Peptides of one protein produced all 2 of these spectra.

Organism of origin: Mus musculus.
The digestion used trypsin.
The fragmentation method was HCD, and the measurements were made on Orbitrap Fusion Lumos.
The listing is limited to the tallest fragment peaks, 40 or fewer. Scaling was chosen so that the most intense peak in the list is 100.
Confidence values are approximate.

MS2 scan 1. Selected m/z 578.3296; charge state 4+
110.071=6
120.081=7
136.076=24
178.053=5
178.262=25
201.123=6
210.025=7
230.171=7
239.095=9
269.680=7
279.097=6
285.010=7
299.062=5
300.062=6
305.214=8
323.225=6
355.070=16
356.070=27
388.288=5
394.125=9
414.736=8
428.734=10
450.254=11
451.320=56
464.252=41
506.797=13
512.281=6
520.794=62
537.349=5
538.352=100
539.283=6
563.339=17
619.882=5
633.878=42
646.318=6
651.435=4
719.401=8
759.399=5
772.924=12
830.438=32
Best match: DNGK(tmtpro)HALIIYDDLSK(tmtpro)
Confidence in the match: 0.99
Interpreted peaks: Imm-H = 110.071, Imm-Y = 136.076, internal-LS = 201.123, y2^2 = 269.680, internal-YD = 279.097, whole tag = 305.214, internal-YDD = 394.125, b5^2 = 428.734, y1 = 451.320, b6^2 = 464.252, b7-NH3^2 = 512.281, b7^2 = 520.794, y2 = 538.352, b9^2 = 633.878, y3 = 651.435, b4 = 719.401, b11^2 = 772.924, b12^2 = 830.438

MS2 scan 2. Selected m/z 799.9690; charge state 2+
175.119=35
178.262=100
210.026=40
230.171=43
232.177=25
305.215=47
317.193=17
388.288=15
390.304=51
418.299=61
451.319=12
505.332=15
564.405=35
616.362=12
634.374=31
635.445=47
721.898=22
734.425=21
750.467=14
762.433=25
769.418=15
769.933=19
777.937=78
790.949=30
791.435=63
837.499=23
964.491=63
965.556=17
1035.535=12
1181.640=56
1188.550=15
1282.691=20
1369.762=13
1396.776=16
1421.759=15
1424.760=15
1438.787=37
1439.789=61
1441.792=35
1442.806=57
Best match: (tmtpro)-ISEQSDAK(tmtpro)L
Confidence in the match: 0.99
Interpreted peaks: whole tag = 305.215, a1 = 390.304, b1 = 418.299, b2 = 505.332, y2 = 564.405, b3-H2O = 616.362, b3 = 634.374, y3 = 635.445, b8^2 = 734.425, y4 = 750.467, b4 = 762.433, parent-H2O^2 = 790.949, y5 = 837.499, b6 = 964.491, y6 = 965.556, b7 = 1035.535, y8 = 1181.640

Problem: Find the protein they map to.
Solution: ATP synthase F(1) complex subunit alpha, mitochondrial (Atp5f1a, Q03265).

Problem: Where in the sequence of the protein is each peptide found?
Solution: DNGKHALIIYDDLSK (302-316), ISEQSDAKL (532-540).

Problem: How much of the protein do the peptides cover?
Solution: The peptides include 24 of the 553 residues of the protein (4%).